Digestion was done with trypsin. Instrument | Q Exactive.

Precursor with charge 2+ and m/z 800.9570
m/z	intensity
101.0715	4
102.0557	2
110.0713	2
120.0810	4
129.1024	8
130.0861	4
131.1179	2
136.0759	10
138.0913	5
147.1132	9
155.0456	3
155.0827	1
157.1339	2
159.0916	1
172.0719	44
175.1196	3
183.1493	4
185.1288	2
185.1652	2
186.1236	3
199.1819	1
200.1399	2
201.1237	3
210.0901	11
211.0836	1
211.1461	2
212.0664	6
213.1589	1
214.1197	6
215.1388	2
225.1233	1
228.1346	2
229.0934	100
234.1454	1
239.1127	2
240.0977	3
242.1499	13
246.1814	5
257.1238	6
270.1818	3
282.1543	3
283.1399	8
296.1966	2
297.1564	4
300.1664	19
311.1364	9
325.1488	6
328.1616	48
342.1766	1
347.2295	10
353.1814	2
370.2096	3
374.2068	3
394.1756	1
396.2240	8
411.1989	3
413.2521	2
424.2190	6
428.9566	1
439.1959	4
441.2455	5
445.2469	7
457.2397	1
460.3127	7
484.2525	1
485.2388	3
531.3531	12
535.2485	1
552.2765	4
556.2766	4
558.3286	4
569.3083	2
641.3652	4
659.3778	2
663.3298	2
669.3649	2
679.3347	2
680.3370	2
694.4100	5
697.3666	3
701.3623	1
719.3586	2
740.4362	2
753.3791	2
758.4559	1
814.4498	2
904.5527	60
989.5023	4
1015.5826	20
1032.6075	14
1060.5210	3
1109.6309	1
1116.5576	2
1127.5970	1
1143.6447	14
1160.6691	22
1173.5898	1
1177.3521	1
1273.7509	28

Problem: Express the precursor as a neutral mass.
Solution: That works out to 1599.899 Da: (m/z − 1.00728) × 2.

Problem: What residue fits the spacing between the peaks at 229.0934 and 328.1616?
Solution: The interval measures 99.0682 and matches valine (V), residue mass 99.0684.

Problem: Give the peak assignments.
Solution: imm. Q (101.0715); y1-H2O+ (129.1024); y1-NH3+ (130.0861); imm. Y (136.0759); y1+ (147.1132); b2-NH3+ (155.0456); int. AL-CO (157.1339); b2+ (172.0719); int. PL-CO (183.1493); int. AL (185.1288); int. VL-CO (185.1652); int. TV (201.1237); b3-H2O+ (211.0836); int. PL (211.1461); b3-NH3+ (212.0664); int. VL (213.1589); int. GGV (214.1197); int. LT (215.1388); b3+ (229.0934); int. LQ (242.1499); y2+ (246.1814); int. QQ (257.1238); int. GVL (270.1818); a4+ (300.1664); b4-NH3+ (311.1364); b4+ (328.1616); y3+ (347.2295); int. LQQ (370.2096); int. PLY (374.2068); a5+ (413.2521); b5-NH3+ (424.2190); b5+ (441.2455); int. PLYA (445.2469); y4+ (460.3127); y5+ (531.3531); b6-NH3+ (552.2765); int. PLYAL (558.3286); b6+ (569.3083); int. PLYALT (659.3778); a7+ (669.3649); b7-NH3+ (680.3370); y6+ (694.4100); b7+ (697.3666); y8+ (904.5527); y9-NH3+ (1015.5826); y9+ (1032.6075); y10-NH3+ (1143.6447); y10+ (1160.6691); y11+ (1273.7509)

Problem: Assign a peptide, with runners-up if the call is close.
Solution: NGGVLQQPLYALTVK
Confidence: 99%

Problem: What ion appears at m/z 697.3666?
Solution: m/z 697.3666 = b7+; the first 7 residues (NGGVLQQ), charge 1+.